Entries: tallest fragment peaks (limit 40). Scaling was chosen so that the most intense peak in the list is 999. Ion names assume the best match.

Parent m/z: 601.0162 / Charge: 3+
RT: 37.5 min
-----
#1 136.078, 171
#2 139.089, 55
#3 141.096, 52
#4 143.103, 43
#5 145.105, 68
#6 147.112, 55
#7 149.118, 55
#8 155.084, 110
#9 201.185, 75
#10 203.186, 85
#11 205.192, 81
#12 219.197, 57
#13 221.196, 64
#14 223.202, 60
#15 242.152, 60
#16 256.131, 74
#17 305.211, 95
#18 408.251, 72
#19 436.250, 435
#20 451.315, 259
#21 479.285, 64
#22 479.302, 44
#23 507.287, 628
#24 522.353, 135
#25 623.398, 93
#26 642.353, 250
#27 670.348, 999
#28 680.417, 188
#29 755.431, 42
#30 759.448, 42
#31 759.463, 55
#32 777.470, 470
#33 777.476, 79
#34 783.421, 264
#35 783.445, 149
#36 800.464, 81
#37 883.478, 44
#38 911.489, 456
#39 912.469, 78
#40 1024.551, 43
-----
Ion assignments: 451.32: y1 +K(+304.21), 522.35: y2 +A, 623.40: y3 +T, 680.42: y4 +G, 777.48: y5 +P, 436.25: b1 +(+304.21)-M, 507.29: b2 +A, 670.35: b3 +Y, 911.49: b5 +LQ, 759.46: y5-H2O, 408.25: a1, 642.35: a3, 305.21: intact tag
Plausible peptides:
1. (+304.21)-MAYLQIPGTAK(+304.21)	99%
Mods: an iTRAQ 8-plex tag on the N-terminus and an iTRAQ 8-plex tag on K11
Elemental formula: C68[13C]14H137N19[15N]2O21S
Calculated monoisotopic mass: 1800.0429 Da
Precursor error: -8.9 ppm
Intensity explained: 60%
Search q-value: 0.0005
Protein: Calcium-activated chloride channel regulator 1 (CLCA1, A0ABI7YQI1)
Residues: 550-560
Stretches of unproven order: L4-Q5

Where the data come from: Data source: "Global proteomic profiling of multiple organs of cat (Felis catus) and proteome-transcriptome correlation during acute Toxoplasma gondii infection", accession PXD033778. Sample species: Felis catus. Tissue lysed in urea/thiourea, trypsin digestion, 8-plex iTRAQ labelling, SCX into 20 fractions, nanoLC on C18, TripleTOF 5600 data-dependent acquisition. Sample details: time: 7 days post-infection. Proteins were cut into peptides with trypsin. Acquisition was done on TripleTOF 5600.